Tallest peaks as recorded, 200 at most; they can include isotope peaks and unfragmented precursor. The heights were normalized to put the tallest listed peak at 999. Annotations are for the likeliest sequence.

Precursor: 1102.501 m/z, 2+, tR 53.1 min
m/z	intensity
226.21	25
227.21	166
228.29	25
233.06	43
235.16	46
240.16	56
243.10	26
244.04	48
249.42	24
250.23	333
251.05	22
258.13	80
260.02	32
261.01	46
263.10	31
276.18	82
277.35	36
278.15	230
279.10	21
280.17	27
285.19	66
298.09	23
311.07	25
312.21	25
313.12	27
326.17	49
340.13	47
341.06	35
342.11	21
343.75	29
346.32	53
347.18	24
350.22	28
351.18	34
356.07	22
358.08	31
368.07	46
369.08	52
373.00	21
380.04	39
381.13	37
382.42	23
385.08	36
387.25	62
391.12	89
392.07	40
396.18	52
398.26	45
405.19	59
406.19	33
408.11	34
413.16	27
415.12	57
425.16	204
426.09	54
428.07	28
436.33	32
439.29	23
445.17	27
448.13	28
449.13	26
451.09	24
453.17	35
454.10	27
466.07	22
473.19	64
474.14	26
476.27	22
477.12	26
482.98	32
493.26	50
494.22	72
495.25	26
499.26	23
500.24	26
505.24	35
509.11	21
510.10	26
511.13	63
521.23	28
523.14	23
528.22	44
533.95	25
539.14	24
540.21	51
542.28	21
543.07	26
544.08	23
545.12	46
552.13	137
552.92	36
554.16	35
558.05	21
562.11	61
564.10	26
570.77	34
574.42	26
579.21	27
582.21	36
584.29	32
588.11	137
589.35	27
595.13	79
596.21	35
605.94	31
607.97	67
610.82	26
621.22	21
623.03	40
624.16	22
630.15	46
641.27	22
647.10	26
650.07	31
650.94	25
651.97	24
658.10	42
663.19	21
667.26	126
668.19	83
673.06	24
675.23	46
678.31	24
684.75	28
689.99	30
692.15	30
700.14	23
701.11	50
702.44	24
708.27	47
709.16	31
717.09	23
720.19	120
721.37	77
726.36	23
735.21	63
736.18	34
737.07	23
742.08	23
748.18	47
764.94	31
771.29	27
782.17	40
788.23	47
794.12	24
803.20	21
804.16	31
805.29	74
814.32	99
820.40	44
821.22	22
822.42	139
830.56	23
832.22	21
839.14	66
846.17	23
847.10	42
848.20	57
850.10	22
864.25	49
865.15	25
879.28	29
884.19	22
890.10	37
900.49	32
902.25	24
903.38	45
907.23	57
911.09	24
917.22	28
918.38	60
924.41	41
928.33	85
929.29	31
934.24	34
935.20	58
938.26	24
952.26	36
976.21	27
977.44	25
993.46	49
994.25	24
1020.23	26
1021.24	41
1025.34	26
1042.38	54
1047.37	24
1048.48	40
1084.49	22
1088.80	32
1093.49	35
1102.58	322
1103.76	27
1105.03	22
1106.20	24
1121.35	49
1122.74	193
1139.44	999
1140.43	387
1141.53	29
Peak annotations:
276.18 → y2 +EK
405.19 → y3 +E
552.13 → y4 +F
667.26 → y5 +D
814.32 → y6 +F
928.33 → y7 +N
1042.38 → y8 +N
1139.44 → y9 +P
278.15 → b2 +NY
425.16 → b3 +F
540.21 → b4 +D
668.19 → b5 +Q
258.13 → y2-18
260.02 → b2-18
261.01 → b2-17
408.11 → b3-17
523.14 → b4-17
250.23 → a2
924.41 → a8
426.09 → b3 isotope
929.29 → y7 isotope
1140.43 → y9 isotope
Peptide call: NYFDQNGILPNNFDFEEK (0.99)
Modified residues: none
Intensity explained: 32%
Bond coverage: 12 of 17
Protein match: Uncharacterized protein YfmG (yfmG, O34722)

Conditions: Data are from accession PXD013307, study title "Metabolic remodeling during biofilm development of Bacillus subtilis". Organism(s): Bacillus subtilis subsp. subtilis NCIB 3610 = ATCC 6051 = DSM 10. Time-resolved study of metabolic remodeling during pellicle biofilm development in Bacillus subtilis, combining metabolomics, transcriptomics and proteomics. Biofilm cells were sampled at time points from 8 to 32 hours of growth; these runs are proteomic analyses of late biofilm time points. Digestion enzyme: trypsin. Ion dissociation was performed by HCD. The fragment scans are low resolution (about ±0.5 m/z).